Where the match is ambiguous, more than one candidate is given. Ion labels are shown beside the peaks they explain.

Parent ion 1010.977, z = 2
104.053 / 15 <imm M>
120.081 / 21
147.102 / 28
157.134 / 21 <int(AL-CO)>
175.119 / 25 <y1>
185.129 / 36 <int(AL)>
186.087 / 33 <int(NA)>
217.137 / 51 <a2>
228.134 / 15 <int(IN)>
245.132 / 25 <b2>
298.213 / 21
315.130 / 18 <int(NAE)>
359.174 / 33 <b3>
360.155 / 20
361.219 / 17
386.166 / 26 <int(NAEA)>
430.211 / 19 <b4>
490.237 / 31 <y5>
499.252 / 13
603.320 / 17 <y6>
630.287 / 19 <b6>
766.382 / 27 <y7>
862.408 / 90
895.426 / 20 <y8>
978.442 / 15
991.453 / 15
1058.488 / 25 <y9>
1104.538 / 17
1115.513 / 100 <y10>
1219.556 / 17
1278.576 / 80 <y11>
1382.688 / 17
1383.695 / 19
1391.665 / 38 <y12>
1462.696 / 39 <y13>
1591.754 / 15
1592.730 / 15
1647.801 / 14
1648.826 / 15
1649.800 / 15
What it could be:
1) MINAEALYGYEYLGNSGR - high
Mods: none; Chemical formula: C89H133N23O29S; Calculated monoisotopic mass: 2019.9360 Da; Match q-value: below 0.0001; Measured neutral mass: 2019.939 Da

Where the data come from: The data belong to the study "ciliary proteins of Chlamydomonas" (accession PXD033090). Origin (species): Chlamydomonas reinhardtii. Experimental condition: strain: 21gr (CC-1690, mt+); genotype: wild type; material: cilia. Digestion protease: trypsin. Fragmentation was carried out by HCD, with Q Exactive HF as the instrument.